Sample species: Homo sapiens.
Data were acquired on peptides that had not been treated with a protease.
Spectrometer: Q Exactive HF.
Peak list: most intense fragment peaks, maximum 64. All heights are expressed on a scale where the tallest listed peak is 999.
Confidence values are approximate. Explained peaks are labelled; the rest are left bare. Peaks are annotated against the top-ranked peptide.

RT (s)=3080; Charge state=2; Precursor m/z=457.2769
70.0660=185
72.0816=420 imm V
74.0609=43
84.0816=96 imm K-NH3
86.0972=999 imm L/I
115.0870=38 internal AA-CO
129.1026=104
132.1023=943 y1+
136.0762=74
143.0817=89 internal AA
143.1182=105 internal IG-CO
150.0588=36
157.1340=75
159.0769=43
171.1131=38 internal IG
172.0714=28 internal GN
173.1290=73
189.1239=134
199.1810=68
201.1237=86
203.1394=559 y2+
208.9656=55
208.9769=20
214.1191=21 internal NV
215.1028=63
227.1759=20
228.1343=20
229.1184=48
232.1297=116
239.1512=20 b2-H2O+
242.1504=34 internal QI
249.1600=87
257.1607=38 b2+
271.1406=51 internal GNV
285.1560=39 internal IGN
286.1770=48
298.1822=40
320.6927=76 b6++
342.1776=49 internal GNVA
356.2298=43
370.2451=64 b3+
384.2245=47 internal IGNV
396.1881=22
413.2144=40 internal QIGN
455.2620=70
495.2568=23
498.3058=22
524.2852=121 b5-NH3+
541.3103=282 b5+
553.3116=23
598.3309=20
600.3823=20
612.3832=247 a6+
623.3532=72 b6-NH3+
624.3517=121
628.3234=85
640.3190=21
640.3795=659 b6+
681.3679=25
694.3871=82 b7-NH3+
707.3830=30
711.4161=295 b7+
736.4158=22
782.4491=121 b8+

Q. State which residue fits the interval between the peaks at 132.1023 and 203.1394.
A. Difference 71.0371, in line with alanine (A) (residue mass 71.0371).

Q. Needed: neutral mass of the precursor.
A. 912.539 Da, the result of (m/z minus 1.00728) times 2.

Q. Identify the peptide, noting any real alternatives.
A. {"KQIGNVAAL": "99%"}